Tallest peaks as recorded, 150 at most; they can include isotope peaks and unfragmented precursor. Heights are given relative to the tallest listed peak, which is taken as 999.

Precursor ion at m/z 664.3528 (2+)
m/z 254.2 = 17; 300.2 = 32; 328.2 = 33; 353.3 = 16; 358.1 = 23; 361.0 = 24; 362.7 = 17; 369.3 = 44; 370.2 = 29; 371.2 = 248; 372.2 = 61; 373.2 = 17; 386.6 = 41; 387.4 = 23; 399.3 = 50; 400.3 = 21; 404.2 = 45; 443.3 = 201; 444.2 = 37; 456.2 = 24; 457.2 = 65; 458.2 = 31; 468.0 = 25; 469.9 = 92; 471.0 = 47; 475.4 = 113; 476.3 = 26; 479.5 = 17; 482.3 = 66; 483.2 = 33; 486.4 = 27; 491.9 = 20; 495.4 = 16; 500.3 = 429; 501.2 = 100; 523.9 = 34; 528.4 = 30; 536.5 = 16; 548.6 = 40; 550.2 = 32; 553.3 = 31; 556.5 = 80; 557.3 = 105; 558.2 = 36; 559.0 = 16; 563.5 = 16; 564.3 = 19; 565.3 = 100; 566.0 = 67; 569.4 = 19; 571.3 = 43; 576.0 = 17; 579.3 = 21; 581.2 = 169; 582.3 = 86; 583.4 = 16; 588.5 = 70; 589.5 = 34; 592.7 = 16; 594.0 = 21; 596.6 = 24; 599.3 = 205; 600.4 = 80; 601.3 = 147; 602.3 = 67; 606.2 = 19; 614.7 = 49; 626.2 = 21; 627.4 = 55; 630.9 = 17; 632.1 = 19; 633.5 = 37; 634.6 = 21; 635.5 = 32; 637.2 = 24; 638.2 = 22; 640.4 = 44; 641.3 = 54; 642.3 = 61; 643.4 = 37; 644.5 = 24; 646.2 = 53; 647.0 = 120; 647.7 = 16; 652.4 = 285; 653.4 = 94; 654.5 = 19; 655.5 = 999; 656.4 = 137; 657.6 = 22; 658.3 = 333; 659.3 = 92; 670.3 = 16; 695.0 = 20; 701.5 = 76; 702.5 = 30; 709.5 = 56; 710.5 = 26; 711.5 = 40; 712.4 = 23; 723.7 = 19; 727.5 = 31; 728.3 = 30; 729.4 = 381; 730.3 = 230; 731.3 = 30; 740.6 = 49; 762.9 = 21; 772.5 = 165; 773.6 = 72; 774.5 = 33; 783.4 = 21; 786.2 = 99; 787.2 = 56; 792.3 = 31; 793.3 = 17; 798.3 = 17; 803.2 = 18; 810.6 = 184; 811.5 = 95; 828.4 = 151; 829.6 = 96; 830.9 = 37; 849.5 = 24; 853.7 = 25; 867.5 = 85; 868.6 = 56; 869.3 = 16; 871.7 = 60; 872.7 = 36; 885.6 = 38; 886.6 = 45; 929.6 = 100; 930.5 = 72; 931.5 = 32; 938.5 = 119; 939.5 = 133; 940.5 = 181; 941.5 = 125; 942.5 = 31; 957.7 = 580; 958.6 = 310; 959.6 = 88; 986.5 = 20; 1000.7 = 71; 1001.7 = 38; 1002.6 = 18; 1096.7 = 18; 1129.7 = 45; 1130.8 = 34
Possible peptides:
1. VDLATVAGTGPNGR | 99%
Bonds covered: 6 of 13; From protein: Dihydrolipoamide acetyltransferase component of pyruvate dehydrogenase complex (CHLRE_03g158900v5, A0A2K3DW88); Protein positions: 201-214; Neutral mass: 1326.691 Da
Explained peaks: 300.2 [a3], 371.2 [a4], 399.3 [b4], 443.3 [y4], 444.2 [y4 isotope], 500.3 [y5 or b5], 557.3 [y12^2], 571.3 [a6], 581.2 [b6-H2O], 582.3 [b6-H2O isotope], 599.3 [b6], 600.4 [b6 isotope], 601.3 [y6], 602.3 [y6 isotope], 640.4 [y7-H2O], 641.3 [y7-NH3], 652.4 [b7-H2O], 653.4 [b7-H2O isotope], 655.5 [precursor-H2O^2], 658.3 [y7], 659.3 [y7 isotope], 727.5 [b8], 729.4 [y8], 730.3 [y8 isotope], 828.4 [y9 or b9], 867.5 [b10-H2O], 868.6 [b10-H2O isotope], 885.6 [b10], 929.6 [y10], 930.5 [y10 isotope]

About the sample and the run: The sample comes from Chlamydomonas reinhardtii. Recorded for this sample: run type: fraction series; strain: UTEX 2337 (cell wall-less); material: whole cells; extract: nuclear extract (CelLytic PN kit); method: size exclusion fractionation (BioSep-SEC-s4000), Orbitrap Fusion; fraction: 27. The proteins underwent trypsin digestion. Fragment m/z values are accurate only to about 0.5.